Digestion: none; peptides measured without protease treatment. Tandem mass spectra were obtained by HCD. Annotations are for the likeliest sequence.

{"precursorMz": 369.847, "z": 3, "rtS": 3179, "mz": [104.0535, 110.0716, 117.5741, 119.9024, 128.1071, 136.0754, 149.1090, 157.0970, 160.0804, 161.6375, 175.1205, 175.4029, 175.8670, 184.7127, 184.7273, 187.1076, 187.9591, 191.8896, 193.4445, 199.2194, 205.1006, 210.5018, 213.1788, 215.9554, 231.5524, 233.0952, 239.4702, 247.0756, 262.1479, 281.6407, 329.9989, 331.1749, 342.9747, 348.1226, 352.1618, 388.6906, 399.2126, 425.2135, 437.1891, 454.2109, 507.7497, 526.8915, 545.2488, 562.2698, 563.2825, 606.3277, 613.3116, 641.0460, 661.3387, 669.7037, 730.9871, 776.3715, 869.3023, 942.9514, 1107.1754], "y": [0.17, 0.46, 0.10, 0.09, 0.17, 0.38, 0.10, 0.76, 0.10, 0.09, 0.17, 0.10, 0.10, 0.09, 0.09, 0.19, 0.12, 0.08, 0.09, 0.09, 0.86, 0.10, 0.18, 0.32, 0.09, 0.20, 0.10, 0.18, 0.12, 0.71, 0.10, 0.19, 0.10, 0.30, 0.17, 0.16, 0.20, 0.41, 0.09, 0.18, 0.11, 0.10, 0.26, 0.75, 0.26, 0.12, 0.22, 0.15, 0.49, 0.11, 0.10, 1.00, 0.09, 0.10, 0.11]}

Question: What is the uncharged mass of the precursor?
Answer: Take the m/z, subtract 1.00728, multiply what remains by 3, and you get 1106.519 Da.

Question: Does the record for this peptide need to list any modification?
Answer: No, none to report.

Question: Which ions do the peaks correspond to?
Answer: 104.0535 imm(M); 110.0716 imm(H); 136.0754 imm(Y); 205.1006 int TM-CO; 233.0952 int TM; 247.0756 int MD; 281.6407 y4^2+; 331.1749 y5^2+; 348.1226 int TMD; 352.1618 int DVH; 388.6906 y6^2+; 425.2135 y3; 454.2109 y7^2+; 545.2488 y4-NH3; 562.2698 y4; 661.3387 y5; 776.3715 y6

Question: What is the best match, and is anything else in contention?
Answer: VTMDVHSRY (secure)

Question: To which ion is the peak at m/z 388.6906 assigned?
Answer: That's y6^2+ at m/z 388.6906, in other words the last 6 residues (DVHSRY), charge 2+.

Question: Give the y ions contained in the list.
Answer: y3, y4, y5, y6 and y7.

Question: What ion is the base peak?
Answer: What appears at m/z 776.3715 is y6, namely the last 6 residues (DVHSRY), charge 1+.